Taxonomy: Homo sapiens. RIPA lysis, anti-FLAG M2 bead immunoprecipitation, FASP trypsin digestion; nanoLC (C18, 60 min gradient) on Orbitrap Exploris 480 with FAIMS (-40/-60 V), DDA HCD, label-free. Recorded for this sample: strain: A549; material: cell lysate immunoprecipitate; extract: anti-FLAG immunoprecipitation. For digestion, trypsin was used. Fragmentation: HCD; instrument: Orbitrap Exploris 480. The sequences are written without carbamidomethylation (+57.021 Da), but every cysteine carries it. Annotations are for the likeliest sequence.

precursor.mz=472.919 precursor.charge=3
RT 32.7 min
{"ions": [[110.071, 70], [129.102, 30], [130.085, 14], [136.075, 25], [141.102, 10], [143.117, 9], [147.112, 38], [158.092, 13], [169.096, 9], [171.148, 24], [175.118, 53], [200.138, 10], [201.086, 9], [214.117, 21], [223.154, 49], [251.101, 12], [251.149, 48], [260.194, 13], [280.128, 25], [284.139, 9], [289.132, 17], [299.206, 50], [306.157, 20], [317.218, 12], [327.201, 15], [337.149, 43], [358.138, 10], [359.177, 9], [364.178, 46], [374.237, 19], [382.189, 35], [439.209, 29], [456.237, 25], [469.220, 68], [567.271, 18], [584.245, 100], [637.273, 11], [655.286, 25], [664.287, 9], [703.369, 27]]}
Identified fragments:
175.118 → y1
703.369 → y6
158.092 → y1-NH3
171.148 → a2
Sequence: VVMAEAIGIDKDR
Conf.: 40%
Other contenders: another sequence or form (60%)